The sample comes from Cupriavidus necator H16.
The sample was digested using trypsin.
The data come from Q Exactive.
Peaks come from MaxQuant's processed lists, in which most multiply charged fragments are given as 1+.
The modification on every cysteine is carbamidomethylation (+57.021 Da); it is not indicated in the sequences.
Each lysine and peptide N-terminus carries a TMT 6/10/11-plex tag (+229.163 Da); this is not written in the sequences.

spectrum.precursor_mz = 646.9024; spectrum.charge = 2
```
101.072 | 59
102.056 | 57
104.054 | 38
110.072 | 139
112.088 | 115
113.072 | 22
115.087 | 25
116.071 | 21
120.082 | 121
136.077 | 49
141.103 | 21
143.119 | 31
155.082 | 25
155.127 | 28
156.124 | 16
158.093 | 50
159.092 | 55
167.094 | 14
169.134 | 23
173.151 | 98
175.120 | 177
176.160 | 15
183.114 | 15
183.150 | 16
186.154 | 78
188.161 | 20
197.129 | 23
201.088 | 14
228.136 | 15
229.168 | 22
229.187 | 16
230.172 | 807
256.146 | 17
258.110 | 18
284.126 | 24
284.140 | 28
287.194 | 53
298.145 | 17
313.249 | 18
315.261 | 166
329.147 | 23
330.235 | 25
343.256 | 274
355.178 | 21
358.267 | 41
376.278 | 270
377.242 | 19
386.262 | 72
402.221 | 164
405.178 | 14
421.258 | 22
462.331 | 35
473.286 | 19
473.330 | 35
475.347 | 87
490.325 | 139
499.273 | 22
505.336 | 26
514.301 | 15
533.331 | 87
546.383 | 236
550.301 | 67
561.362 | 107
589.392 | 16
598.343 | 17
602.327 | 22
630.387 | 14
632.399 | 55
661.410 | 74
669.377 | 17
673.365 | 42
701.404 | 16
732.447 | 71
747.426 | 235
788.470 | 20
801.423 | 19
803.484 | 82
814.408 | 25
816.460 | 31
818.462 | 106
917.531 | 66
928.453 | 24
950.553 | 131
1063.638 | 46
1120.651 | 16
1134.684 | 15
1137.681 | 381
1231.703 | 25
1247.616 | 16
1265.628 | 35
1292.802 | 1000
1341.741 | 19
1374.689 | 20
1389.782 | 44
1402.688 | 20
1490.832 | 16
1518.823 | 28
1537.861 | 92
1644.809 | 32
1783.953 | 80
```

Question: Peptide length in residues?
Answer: 8 residues long.

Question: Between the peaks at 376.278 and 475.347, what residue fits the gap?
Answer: The separation is 99.069, consistent with valine (V) at residue mass 99.068.

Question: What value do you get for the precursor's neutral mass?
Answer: Taking the proton mass 1.00728 off the m/z and then multiplying by 2 gives 1291.790 Da.

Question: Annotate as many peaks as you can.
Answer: 376.278 y1 +K | 475.347 y2 +V | 546.383 y3 +A | 661.410 y4 +D | 732.447 y5 +A | 803.484 y6 +A | 950.553 y7 +F | 343.256 b1 +L | 490.325 b2 +F | 561.362 b3 +A | 632.399 b4 +A | 747.426 b5 +D | 818.462 b6 +A | 917.531 b7 +V | 358.267 y1-H2O | 315.261 a1 | 462.331 a2 | 1292.802 parent | 258.110 internal AAD | 329.147 internal AADA | 405.178 internal FAAD | 120.082 F immonium | 230.172 intact tag

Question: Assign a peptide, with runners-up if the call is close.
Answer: LFAADAVK
Estimated probability: 99%